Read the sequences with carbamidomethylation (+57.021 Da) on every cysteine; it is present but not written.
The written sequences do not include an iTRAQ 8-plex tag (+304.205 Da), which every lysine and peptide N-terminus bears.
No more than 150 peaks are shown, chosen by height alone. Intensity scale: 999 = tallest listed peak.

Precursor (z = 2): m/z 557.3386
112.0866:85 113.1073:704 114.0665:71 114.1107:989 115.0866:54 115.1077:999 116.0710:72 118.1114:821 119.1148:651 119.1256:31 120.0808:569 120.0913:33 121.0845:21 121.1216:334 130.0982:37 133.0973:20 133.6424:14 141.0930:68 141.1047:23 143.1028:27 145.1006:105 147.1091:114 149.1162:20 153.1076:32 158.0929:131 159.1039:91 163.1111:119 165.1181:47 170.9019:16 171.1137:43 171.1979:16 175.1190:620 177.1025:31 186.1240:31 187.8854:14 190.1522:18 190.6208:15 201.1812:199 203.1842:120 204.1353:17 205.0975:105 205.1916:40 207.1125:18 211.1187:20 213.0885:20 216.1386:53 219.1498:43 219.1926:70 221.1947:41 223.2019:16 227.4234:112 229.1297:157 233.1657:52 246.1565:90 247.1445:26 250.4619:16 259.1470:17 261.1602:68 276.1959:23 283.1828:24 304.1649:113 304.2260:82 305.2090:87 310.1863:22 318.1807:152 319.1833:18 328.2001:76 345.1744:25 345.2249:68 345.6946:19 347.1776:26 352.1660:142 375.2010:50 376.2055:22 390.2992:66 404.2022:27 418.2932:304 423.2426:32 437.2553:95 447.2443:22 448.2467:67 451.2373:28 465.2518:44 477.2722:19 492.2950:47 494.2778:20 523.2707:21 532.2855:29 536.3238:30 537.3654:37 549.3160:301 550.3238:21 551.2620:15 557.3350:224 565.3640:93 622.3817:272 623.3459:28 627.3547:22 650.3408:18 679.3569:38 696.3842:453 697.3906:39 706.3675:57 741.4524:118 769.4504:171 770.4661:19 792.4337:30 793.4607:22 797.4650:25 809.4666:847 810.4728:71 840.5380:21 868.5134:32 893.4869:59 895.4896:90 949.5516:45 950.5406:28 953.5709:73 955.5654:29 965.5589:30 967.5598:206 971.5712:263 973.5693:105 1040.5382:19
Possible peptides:
1. LFGFVAR 99%
PTMs: only the fixed ones
Elemental formula: C47[13C]7H84N13[15N]O11
Precursor error: -2.0 ppm
Intensity explained: 58%
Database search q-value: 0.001
Marked peaks: {"175.1190": "y1", "246.1565": "y2", "345.2249": "y3", "492.2950": "y4", "549.3160": "y5", "696.3842": "y6", "418.2932": "b1", "565.3640": "b2", "622.3817": "b3", "769.4504": "b4", "868.5134": "b5", "158.0929": "y1-17", "229.1297": "y2-17", "328.2001": "y3-17", "532.2855": "y5-17", "679.3569": "y6-17", "390.2992": "a1", "537.3654": "a2", "304.1649": "internal GFV", "318.1807": "internal FVA", "352.1660": "internal FGF", "375.2010": "internal GFVA", "451.2373": "internal FGFV", "112.0866": "R-17 immonium", "113.1073": "reporter", "114.1107": "reporter", "115.1077": "reporter", "118.1114": "reporter", "119.1148": "reporter", "121.1216": "reporter", "319.1833": "internal FVA isotope", "376.2055": "internal GFVA isotope", "550.3238": "y5 isotope", "697.3906": "y6 isotope"}

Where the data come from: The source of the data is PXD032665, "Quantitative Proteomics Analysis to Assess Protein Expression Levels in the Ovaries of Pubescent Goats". Sample: Capra hircus. Recorded for this sample: strain: Anhui white goat; material: ovary; itraq mix: prepubertal and pubertal ovaries. Proteins were proteolysed with trypsin. Data were collected on Q Exactive HF.